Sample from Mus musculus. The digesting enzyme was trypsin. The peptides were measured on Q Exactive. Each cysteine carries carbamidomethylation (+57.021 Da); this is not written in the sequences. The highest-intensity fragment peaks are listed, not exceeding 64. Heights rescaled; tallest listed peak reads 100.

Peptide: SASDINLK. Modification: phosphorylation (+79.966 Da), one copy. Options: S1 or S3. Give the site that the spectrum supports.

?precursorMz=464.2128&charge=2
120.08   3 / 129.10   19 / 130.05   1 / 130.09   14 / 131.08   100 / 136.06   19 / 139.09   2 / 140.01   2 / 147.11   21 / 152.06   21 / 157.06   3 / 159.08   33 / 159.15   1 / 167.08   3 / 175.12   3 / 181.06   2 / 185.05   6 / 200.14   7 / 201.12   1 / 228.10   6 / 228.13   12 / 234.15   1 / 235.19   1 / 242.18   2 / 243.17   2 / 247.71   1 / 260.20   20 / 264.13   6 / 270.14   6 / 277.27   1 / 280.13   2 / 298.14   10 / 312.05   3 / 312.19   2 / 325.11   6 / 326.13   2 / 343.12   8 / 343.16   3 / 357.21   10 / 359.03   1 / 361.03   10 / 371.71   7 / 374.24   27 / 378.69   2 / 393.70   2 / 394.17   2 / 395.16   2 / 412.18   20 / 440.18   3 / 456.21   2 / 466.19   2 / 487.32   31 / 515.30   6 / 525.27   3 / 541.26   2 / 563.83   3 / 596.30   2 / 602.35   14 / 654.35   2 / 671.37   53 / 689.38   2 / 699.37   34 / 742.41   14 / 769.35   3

Agreement with b2 at 159.08 and y6 at 769.35 is found for S3 but not for S1. The modification resides on S3; written in full, SAS(+79.97)DINLK.

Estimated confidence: firm, 99%
Assignments:
* 129.10 = y1-H2O
* 130.09 = y1-NH3
* 131.08 = a2
* 147.11 = y1
* 159.08 = b2
* 200.14 = internal-IN-CO
* 228.10 = b3-H3PO4
* 228.13 = internal-IN
* 242.18 = y2-H2O
* 243.17 = y2-NH3
* 260.20 = y2
* 343.12 = b4-H3PO4
* 343.16 = internal-DIN
* 357.21 = y3-NH3
* 371.71 = y7-H3PO4^2
* 374.24 = y3
* 412.18 = y7-NH3^2
* 456.21 = b5-H3PO4
* 487.32 = y4
* 602.35 = y5
* 671.37 = y6-H3PO4
* 742.41 = y7-H3PO4
* 769.35 = y6